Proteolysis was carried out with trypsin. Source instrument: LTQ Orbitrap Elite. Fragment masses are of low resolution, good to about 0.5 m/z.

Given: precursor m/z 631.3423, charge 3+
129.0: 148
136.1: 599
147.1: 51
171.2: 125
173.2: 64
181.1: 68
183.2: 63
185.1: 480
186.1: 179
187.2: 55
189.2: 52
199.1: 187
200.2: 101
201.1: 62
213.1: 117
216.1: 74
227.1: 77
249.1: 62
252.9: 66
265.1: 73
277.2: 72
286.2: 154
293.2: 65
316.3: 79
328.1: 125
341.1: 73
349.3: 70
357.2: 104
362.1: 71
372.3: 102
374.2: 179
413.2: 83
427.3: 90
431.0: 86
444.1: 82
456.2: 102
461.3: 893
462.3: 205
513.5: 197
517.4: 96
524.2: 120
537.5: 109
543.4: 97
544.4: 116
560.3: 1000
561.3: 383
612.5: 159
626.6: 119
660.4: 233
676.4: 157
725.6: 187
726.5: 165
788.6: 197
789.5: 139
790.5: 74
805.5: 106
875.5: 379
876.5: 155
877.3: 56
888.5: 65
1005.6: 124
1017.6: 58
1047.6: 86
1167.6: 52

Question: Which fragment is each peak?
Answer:
y3 +AQR: 374.2
y4 +S: 461.3
y5 +V: 560.3
y7 +EV: 788.6
y8 +S: 875.5
y10 +YE: 1167.6
b2 +VL: 213.1
b5 +GKD: 513.5
b6 +V: 612.5
b7 +L: 725.6
b9 +YE: 1017.6
y2-17: 286.2
y3-17: 357.2
a2: 185.1
Y immonium: 136.1
y4 isotope: 462.3
y5 isotope: 561.3
y8 isotope: 876.5

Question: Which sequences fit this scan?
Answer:
1. VLGKDVLYESEVVSAQR	near certain

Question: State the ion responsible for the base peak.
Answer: m/z 560.3 is labelled y5, which refers to the last 5 residues (VSAQR), charge 1+.

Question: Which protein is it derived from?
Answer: Amine oxidase domain-containing protein (FOXG_10940, A0A0J9WQI0), residues 225 to 241.

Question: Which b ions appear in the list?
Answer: b2, b5, b6, b7 and b9.